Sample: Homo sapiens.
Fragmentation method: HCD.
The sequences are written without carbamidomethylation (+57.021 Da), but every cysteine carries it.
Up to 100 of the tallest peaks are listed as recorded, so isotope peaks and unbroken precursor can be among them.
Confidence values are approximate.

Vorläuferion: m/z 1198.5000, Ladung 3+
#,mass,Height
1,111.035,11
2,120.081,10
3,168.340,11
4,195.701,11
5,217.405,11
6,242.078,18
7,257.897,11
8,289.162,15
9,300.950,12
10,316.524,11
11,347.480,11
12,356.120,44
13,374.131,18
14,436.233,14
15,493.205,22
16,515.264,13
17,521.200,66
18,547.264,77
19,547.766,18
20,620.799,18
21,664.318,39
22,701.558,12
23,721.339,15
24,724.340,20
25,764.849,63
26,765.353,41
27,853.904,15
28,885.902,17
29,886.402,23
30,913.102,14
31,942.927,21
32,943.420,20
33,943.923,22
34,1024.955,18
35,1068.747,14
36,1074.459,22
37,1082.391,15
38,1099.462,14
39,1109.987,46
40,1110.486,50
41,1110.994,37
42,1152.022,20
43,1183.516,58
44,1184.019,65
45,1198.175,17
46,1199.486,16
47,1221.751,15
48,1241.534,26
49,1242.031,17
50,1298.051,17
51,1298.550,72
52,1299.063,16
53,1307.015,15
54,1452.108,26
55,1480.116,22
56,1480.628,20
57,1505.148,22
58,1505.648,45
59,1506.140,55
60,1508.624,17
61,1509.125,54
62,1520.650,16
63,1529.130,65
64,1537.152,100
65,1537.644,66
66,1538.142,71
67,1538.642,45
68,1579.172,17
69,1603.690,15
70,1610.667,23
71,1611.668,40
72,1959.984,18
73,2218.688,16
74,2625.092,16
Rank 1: DGSNFGGGGSYNDFGNYNNQSSNFGPM(ox)KGGNFGGR (0.90)
Calculated mass: 3592.4723 Da | Error: +1.6 ppm | Explained intensity: 66% | Bond coverage: 16 of 34 | Organism: Homo sapiens | Measured neutral mass: 3592.478 Da | Order not fixed by the main ion series: D1-N4, G8-Y11, N12-D13, G15-Y17, N19-Q20, S22-N23, G25-K28, G29-N31, G33-R35
What each peak is:
ion	m/z
y30²⁺	1537.152
y11²⁺	547.264
y30²⁺+2i	1538.142
b5	521.200
y30²⁺+i	1537.644
y22²⁺+i	1184.019
y15²⁺	764.849
y22²⁺	1183.516
y30-CH4SO²⁺+2i	1506.140
y29²⁺+i	1509.125
y21²⁺+i	1110.486
y21²⁺	1109.987
y30-CH4SO²⁺+i	1505.648
y30²⁺+3i	1538.642
b4-H2O	356.120
y15²⁺+i	765.353
y7	664.318
y21²⁺+2i	1110.994
y17²⁺+i	886.402
y31²⁺	1610.667
y30-CH4SO²⁺	1505.148
a5	493.205
y28²⁺	1480.116
y18²⁺	942.927
y28²⁺+i	1480.628
b4	374.131
y11²⁺+i	547.766
b3-H2O	242.078
y12²⁺	620.799
y29²⁺	1508.624
y24²⁺	1298.051
y17²⁺	885.902
y17-CH4SO²⁺	853.904
y3	289.162
y14²⁺	721.339
y4	436.233
y11-CH4SO²⁺	515.264
immonium F	120.081